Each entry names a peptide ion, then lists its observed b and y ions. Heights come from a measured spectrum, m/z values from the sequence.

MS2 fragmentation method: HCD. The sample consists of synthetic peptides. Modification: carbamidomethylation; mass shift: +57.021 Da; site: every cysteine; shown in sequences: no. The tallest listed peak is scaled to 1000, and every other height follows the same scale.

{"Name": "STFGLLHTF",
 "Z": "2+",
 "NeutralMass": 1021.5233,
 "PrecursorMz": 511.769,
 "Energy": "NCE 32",
 "ions": [[166.086,1000,"y1"],[189.087,401,"b2"],[267.134,141,"y2"],[404.193,505,"y3"],[417.729,122,"y7++"],[517.277,150,"y4"],[630.361,123,"y5"],[687.382,741,"y6"],[834.451,467,"y7"]]}

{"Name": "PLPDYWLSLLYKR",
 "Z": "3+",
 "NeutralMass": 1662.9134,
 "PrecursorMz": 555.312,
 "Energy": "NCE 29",
 "ions": [[175.119,53,"y1"],[211.144,234,"b2"],[390.242,20,"y6++"],[466.277,57,"y3"],[579.361,76,"y4"],[586.287,17,"b5"],[621.356,91,"y9++"],[678.869,55,"y10++"],[692.445,49,"y5"],[727.396,1000,"y11++"],[772.366,46,"b6"],[779.477,138,"y6"],[783.938,59,"y12++"],[892.561,76,"y7"],[1078.641,28,"y8"]]}

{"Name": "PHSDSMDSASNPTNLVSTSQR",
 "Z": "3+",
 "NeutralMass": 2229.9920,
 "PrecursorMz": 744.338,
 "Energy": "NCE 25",
 "ions": [[175.119,75,"y1"],[235.119,133,"b2"],[385.642,32,"b7++"],[390.210,123,"y3"],[429.158,105,"b8++"],[437.178,49,"b4"],[464.677,75,"b9++"],[491.257,173,"y4"],[508.193,54,"b10++"],[551.796,671,"y10++"],[565.214,71,"b11++"],[578.289,1000,"y5"],[608.818,99,"y11++"],[655.250,101,"b6"],[664.265,102,"b13++"],[677.358,884,"y6"],[721.286,196,"b14++"],[770.277,128,"b7"],[777.828,514,"b15++"],[790.442,271,"y7"],[827.362,77,"b16++"],[857.309,89,"b8"],[904.485,407,"y8"],[1005.532,96,"y9"],[1015.379,91,"b10"],[1102.585,456,"y10"],[1129.422,430,"b11"]]}

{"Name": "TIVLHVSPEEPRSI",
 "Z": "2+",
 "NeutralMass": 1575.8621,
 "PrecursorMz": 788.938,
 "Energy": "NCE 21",
 "ions": [[215.139,87,"b2"],[314.207,244,"b3"],[427.292,138,"b4"],[472.288,461,"y4"],[564.350,439,"b5"],[575.796,417,"y10++"],[632.338,358,"y11++"],[663.419,766,"b6"],[681.872,367,"y12++"],[750.451,385,"b7"],[827.426,427,"y7"],[914.458,1000,"y8"],[976.546,95,"b9"],[1013.526,428,"y9"],[1105.589,407,"b10"],[1150.585,374,"y10"],[1263.669,90,"y11"]]}

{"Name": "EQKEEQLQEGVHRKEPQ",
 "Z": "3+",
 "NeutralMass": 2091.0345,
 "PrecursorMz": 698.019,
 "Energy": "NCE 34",
 "ions": [[147.076,323,"y1"],[244.129,1000,"y2"],[258.108,172,"b2"],[373.172,17,"y3"],[386.203,16,"b3"],[386.677,4,"b6++"],[397.717,110,"y6++"],[443.219,4,"b7++"],[447.251,24,"y7++"],[475.762,123,"y8++"],[501.267,38,"y4"],[515.246,64,"b4"],[540.283,58,"y9++"],[604.313,65,"y10++"],[644.289,24,"b5"],[657.368,107,"y5"],[660.855,114,"y11++"],[724.884,82,"y12++"],[789.405,170,"y13++"],[794.427,205,"y6"],[853.926,243,"y14++"],[860.442,11,"b14++"],[885.431,27,"b7"],[893.495,48,"y7"],[917.974,211,"y15++"],[924.964,24,"b15++"],[950.517,196,"y8"],[973.490,8,"b16++"],[1079.559,150,"y9"],[1207.618,87,"y10"],[1298.622,7,"b11"],[1320.702,37,"y11"],[1448.760,9,"y12"]]}

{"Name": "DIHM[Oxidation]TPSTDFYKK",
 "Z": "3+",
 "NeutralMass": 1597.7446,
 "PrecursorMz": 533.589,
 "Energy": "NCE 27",
 "ions": [[147.113,208,"y1"],[229.118,133,"b2"],[275.208,154,"y2"],[293.173,338,"y4++"],[307.634,127,"b5++"],[350.687,173,"y5++"],[356.160,171,"b6++"],[366.177,336,"b3"],[399.676,168,"b7++"],[401.211,344,"y6++"],[438.271,320,"y3"],[450.200,41,"b8++"],[493.253,527,"y8++"],[507.713,73,"b9++"],[513.213,186,"b4"],[543.777,109,"y9++"],[581.248,11,"b10++"],[585.340,478,"y4"],[614.260,1000,"b5"],[617.295,174,"y10++"],[685.824,828,"y11++"],[700.366,712,"y5"],[711.313,34,"b6"],[726.827,21,"b12++"],[798.345,158,"b7"],[801.414,576,"y6"],[888.446,325,"y7"],[899.393,24,"b8"],[985.499,207,"y8"],[1014.420,126,"b9"],[1086.547,26,"y9"],[1161.488,36,"b10"],[1324.551,33,"b11"]]}

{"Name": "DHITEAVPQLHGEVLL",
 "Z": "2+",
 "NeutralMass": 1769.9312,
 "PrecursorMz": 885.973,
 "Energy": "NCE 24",
 "ions": [[245.186,35,"y2"],[253.093,759,"b2"],[366.177,653,"b3"],[467.225,205,"b4"],[530.318,45,"y5"],[596.267,207,"b5"],[621.317,57,"b11++"],[667.305,407,"b6"],[714.349,310,"b13++"],[763.884,803,"b14++"],[766.373,896,"b7"],[820.426,941,"b15++"],[828.459,151,"y15++"],[863.426,74,"b8"],[1005.573,1000,"y9"],[1104.641,176,"y10"],[1175.678,188,"y11"],[1304.721,79,"y12"],[1405.769,207,"y13"],[1518.853,45,"y14"]]}

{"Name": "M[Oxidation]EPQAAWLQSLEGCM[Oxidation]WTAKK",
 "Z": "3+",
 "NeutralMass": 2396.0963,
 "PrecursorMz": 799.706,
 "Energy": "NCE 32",
 "ions": [[147.113,529,"y1"],[275.208,229,"y2"],[277.085,663,"b2"],[346.245,183,"y3"],[447.293,212,"y4"],[633.372,210,"y5"],[644.271,201,"b6"],[663.813,122,"y11++"],[780.407,193,"y6"],[784.384,240,"y13++"],[830.350,198,"b7"],[877.424,301,"y14++"],[912.942,250,"y15++"],[940.438,162,"y7"],[948.461,455,"y16++"],[997.459,690,"y8"],[1012.490,173,"y17++"],[1061.016,1000,"y18++"],[1125.538,121,"y19++"],[1126.502,518,"y9"],[1239.586,245,"y10"],[1326.618,462,"y11"],[1454.677,333,"y12"],[1567.761,251,"y13"]]}

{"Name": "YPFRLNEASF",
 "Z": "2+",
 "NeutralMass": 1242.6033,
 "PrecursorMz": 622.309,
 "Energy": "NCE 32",
 "ions": [[166.086,1000,"y1"],[253.118,957,"y2"],[261.123,112,"b2"],[324.155,37,"y3"],[396.214,69,"b6++"],[460.735,411,"b7++"],[496.253,174,"b8++"],[539.769,78,"b9++"],[540.777,170,"y9++"],[564.293,113,"b4"],[677.377,64,"b5"],[791.420,222,"b6"],[836.426,74,"y7"],[920.462,787,"b7"],[983.495,332,"y8"],[991.500,713,"b8"],[1078.532,302,"b9"],[1080.547,321,"y9"]]}

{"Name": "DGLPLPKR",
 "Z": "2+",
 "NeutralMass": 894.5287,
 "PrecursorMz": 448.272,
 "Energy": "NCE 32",
 "ions": [[173.056,49,"b2"],[175.119,81,"y1"],[257.179,10,"y4++"],[286.140,32,"b3"],[303.214,6,"y2"],[305.705,382,"y5++"],[362.247,24,"y6++"],[383.193,16,"b4"],[390.758,12,"y7++"],[400.267,382,"y3"],[496.277,2,"b5"],[513.351,79,"y4"],[610.404,1000,"y5"],[723.488,10,"y6"],[780.509,5,"y7"]]}

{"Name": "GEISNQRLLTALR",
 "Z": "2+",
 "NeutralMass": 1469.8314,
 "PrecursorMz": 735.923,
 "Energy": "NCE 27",
 "ions": [[175.119,307,"y1"],[187.071,41,"b2"],[300.155,43,"b3"],[359.240,53,"y3"],[460.288,76,"y4"],[573.372,48,"y5"],[586.349,45,"y10++"],[642.891,1000,"y11++"],[686.456,70,"y6"],[707.412,55,"y12++"],[785.390,46,"b7"],[898.474,36,"b8"],[1011.558,64,"b9"],[1112.606,38,"b10"],[1183.643,61,"b11"],[1296.727,202,"b12"]]}

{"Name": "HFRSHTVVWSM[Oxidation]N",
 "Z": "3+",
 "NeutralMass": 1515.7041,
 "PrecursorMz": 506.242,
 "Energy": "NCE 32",
 "ions": [[133.061,592,"y1"],[280.096,128,"y2"],[333.167,80,"b5++"],[367.128,35,"y3"],[383.691,388,"b6++"],[433.225,932,"b7++"],[482.759,1000,"b8++"],[528.268,27,"b4"],[575.799,170,"b9++"],[619.315,305,"b10++"],[665.327,79,"b5"],[766.374,29,"b6"],[865.443,139,"b7"],[964.511,281,"b8"]]}

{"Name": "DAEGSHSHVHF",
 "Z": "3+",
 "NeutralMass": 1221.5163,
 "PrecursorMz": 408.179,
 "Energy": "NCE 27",
 "ions": [[166.086,133,"y1"],[187.071,474,"b2"],[270.140,7,"y4++"],[303.145,528,"y2"],[313.656,31,"y5++"],[316.114,29,"b3"],[382.185,229,"y6++"],[402.214,81,"y3"],[411.162,47,"b8++"],[425.701,108,"y7++"],[454.212,1000,"y8++"],[518.733,852,"y9++"],[539.273,64,"y4"],[554.252,148,"y10++"],[626.305,173,"y5"],[763.363,30,"y6"],[821.317,8,"b8"],[850.395,6,"y7"],[907.417,12,"y8"],[920.386,8,"b9"]]}